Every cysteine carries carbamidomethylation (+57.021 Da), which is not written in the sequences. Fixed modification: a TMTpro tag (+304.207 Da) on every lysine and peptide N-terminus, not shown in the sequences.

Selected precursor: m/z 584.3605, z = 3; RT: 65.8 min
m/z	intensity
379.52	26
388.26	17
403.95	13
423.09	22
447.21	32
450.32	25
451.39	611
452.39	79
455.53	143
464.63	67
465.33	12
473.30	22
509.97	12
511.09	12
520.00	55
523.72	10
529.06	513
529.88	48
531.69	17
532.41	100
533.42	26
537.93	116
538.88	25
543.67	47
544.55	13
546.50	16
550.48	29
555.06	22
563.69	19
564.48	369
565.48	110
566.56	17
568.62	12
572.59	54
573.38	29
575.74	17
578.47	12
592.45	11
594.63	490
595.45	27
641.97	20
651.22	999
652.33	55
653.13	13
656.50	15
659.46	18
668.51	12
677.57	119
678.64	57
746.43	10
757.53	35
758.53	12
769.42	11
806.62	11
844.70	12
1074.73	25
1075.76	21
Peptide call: NIPQSTEILK
Estimated confidence: firm, 99%
Next best: none
Modifications: only the fixed ones; Formula: C66[13C]14H137N15[15N]4O23; Calculated mass: 1750.0486 Da; Error: +6.3 ppm; Intensity explained: 78%; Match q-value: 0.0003; Protein match: Proteasome assembly chaperone 1 (PSMG1, O95456); Residues: 265-274; Neutral mass: 1750.060 Da; Order taken from the database: N1-I2, P3-Q4, S5-T6
Fragment assignments: y1 = 451.39, y1 M+1 = 452.39, b6++ = 473.30, b7-H2O++ = 529.06, b2 = 532.41, b2 M+1 = 533.42, b7++ = 537.93, y2 = 564.48, y2 M+1 = 565.48, b8++ = 594.63, b9++ = 651.22, y3 = 677.57, y3 M+1 = 678.64, b4 = 757.53, b4 M+1 = 758.53, b7 = 1074.73, b7 M+1 = 1075.76

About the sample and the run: Sample source (organism): Homo sapiens. Conditions of this sample: strain: Ramos; material: cells. Enzymatic digestion was performed using trypsin. The technique used to fragment the peptides was CID. Expect fragment mass errors of up to 0.5 m/z.